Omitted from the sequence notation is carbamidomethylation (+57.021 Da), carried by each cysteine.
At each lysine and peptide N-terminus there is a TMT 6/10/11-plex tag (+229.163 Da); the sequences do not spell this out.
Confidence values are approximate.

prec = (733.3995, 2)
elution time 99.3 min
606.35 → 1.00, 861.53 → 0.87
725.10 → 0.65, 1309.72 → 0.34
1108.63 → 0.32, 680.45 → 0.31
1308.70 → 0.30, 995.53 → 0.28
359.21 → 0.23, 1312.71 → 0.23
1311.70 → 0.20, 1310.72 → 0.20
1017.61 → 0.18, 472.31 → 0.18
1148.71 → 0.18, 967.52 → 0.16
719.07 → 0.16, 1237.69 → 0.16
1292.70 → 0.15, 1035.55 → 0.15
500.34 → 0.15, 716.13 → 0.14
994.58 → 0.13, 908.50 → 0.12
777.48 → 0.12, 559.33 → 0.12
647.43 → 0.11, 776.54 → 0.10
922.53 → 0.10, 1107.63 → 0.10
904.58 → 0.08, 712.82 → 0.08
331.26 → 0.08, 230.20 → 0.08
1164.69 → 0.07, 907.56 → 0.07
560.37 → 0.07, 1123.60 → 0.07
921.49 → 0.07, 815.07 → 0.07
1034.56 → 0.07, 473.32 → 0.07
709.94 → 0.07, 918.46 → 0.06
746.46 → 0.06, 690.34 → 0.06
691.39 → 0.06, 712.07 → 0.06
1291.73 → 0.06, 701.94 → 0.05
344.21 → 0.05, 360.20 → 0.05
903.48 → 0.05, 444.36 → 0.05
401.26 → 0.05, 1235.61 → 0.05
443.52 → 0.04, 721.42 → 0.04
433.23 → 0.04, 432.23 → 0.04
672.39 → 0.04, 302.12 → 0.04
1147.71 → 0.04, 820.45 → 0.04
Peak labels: y4 432.23; y8 776.54; y9 +M 907.56; y10 +S 994.58; y11 +L 1107.63; b1 +E 359.21; b2 +L 472.31; b3 +S 559.33; b4 +M 690.34; b7 +GSS 921.49; b8 +L 1034.56; b9 +L 1147.71; b11 +SG 1291.73; y3-NH3 302.12; b4-H2O 672.39; b7-H2O 903.48; a1 331.26; a2 444.36; b2 13C 473.32
Best candidate: ELSMGSSLLSGR - 0.99
Modifications: only the fixed ones; Elemental formula: C58[13C]4H109N16[15N]O21S; Calculated mass: 1464.7809 Da; Precursor error: +2.4 ppm; Share of listed intensity explained: 17%; Source protein: Leucine-rich repeat-containing protein 14 (LRRC14, Q15048); Protein positions: 288-299; Neutral mass: 1464.784 Da; Residues the ladder does not order: G5-S7, S10-G11

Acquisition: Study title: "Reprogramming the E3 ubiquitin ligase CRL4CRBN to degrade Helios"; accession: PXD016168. Species of origin: Homo sapiens. Recorded for this sample: run type: fraction series; strain: Jurkat; material: cells; health: T-cell acute lymphoblastic leukemia cell line; time: 4 hours; tmt channels: vehicle (DMSO) x3, ALV1 1 µM, ALV2 1 µM; fraction: 9. The protease used was trypsin. The measurements used Orbitrap Fusion Lumos as the mass spectrometer and CID for fragmentation. Fragment masses are of low resolution, good to about 0.5 m/z.